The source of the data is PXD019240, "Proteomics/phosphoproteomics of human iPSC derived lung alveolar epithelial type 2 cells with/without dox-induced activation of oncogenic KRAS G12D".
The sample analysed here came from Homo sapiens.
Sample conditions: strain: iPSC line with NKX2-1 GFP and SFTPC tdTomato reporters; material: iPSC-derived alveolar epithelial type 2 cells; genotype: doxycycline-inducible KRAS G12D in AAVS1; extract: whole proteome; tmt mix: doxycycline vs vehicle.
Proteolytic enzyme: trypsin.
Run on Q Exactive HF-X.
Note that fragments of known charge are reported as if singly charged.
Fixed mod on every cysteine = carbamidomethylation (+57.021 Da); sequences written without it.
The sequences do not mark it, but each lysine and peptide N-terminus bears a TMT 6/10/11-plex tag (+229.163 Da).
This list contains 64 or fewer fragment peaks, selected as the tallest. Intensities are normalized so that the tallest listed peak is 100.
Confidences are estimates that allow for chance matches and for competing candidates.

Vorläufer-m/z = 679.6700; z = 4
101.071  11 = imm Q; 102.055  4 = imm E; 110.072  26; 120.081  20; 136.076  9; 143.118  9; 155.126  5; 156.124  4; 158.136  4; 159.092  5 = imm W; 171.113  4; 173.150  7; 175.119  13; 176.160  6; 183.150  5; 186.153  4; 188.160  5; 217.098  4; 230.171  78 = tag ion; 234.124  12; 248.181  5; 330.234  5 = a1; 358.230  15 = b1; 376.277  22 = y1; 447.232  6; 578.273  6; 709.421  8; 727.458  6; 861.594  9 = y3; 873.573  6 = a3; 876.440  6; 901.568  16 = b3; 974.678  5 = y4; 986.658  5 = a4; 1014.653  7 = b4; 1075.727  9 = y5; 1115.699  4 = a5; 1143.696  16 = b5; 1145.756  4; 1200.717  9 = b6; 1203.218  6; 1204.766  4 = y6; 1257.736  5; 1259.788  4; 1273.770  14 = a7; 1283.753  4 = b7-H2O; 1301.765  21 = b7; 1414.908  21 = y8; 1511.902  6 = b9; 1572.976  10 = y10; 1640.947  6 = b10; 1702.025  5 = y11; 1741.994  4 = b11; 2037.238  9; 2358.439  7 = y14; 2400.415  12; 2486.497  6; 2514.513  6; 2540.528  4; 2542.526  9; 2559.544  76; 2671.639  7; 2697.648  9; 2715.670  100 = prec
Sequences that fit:
#1 QWKIEGTPLETIQKK, 99%
Modified residues: only the fixed ones
Chemical formula: C114[13C]16H215N25[15N]4O32
Calculated mass: 2714.6506 Da
Precursor mass error: +0.1 ppm
Matched intensity: 57%
Bonds covered: 11 of 14
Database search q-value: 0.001
Protein: NADH dehydrogenase [ubiquinone] 1 beta subcomplex subunit 3 (NDUFB3, O43676)
Position in protein: 21-35
Organism: Homo sapiens
Order not fixed by the main ion series: W2-K3, P8-L9, Q13-K14